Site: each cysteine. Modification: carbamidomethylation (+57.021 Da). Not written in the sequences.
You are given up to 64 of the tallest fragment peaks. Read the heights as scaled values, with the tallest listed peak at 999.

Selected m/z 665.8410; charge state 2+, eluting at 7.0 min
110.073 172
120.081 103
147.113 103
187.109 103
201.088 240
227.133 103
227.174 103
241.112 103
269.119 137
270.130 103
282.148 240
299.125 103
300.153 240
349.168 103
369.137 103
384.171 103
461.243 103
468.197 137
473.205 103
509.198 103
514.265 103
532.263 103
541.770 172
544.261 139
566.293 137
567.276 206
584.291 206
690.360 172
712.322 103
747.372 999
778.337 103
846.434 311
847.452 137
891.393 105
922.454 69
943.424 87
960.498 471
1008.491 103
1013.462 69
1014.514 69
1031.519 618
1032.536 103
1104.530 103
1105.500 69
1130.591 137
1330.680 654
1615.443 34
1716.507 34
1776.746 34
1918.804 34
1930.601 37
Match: EAVANVGASAWAGK [high, 99%]
Molecular formula: C58H91N17O19 | Backbone bonds with an ion: 8 of 13 | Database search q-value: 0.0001 | Measured neutral mass: 1329.667 Da
Ion assignments: 147.113 -> y1 | 187.109 -> y2-NH3 | 201.088 -> b2 | 282.148 -> b3-H2O | 300.153 -> b3 | 461.243 -> y4 | 468.197 -> b5-NH3 | 566.293 -> b6-H2O | 567.276 -> b6-NH3 | 584.291 -> b6 | 690.360 -> y7 | 747.372 -> y8 | 846.434 -> y9 | 960.498 -> y10 | 1014.514 -> y11-NH3 | 1031.519 -> y11 | 1130.591 -> y12

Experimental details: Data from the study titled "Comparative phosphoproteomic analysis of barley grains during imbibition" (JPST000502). Recorded for this sample: organism: Hordeum vulgare; strain: Golden Promise; material: embryo; extract: phosphopeptide enrichment (HAMMOC, titania). Digestion protease: trypsin. Instrument | TripleTOF 5600.